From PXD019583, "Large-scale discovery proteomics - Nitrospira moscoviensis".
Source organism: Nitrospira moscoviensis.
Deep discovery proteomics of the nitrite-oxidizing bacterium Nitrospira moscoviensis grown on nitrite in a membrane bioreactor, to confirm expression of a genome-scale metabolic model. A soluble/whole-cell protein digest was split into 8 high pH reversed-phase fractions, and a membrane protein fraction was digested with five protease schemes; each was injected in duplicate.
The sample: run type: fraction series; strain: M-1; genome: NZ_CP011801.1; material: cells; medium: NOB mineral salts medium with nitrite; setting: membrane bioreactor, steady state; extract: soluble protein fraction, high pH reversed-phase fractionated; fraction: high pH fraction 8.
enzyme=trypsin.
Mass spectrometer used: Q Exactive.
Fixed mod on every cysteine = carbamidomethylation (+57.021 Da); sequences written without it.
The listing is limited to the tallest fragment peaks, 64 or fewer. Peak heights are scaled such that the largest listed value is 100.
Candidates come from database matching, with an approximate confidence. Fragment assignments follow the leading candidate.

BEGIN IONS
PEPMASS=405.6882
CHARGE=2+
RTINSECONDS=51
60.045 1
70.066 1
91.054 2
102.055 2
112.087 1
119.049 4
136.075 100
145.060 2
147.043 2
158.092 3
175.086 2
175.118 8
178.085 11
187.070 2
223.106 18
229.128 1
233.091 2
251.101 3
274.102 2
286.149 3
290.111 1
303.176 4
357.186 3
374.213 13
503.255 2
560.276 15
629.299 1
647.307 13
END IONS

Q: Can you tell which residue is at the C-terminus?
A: Arginine, written R.

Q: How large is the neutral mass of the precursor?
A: 809.362 Da. Working: subtract the proton mass 1.00728 from the m/z, then multiply by 2.

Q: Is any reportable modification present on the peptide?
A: No, there is none to report.

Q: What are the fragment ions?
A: y1 = 175.118, y3 = 303.176, y4 = 374.213, y5 = 503.255, y6 = 560.276, y7 = 647.307, b2 = 251.101, y1-NH3 = 158.092, y2-NH3 = 229.128, y3-NH3 = 286.149, y4-NH3 = 357.186, y7-H2O = 629.299, b2-H2O = 233.091, b3-H2O = 290.111, a2 = 223.106, SG internal = 145.060, GE internal = 187.070, SGE internal = 274.102, immonium S = 60.045, immonium E = 102.055, immonium R-NH3 = 112.087, immonium Y = 136.075

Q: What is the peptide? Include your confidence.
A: {"YSGEAGAR": 0.99}